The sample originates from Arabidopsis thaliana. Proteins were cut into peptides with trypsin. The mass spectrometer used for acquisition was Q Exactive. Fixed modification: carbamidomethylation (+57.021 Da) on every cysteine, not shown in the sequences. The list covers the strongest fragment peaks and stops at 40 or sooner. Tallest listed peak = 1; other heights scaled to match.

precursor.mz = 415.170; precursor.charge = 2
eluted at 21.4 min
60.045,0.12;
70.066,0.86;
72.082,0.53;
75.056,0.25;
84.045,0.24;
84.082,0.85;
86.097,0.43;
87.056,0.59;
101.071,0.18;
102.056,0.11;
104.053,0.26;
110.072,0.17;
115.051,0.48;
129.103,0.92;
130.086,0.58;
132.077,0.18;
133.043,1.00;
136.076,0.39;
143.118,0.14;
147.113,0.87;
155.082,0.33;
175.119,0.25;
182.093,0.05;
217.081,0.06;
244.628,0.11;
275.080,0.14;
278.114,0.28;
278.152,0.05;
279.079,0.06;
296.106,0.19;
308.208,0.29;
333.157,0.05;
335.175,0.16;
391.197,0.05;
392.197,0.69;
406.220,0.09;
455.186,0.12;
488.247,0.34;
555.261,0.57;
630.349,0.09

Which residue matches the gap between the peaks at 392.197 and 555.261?
Difference 163.064, in line with tyrosine (Y) (residue mass 163.063).

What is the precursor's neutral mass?
The calculation (m/z − 1.00728) × 2 returns 828.325 Da.

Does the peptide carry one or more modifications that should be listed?
No, nothing to report.

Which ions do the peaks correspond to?
y1	147.113
y2	278.152
y3	335.175
y4	392.197
y5	555.261
b2	115.051
b3	275.080
y1-18	129.103
y1-17	130.086
a2	87.056
internal YGG	278.114
immonium K-17	84.082
immonium M	104.053
immonium C(cam)	133.043
immonium Y	136.076

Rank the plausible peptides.
- GGCYGGMK | 99%

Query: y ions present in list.
y1, y2, y3, y4 and y5.

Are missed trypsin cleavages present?
Missed sites: 0.

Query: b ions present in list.
b2 and b3.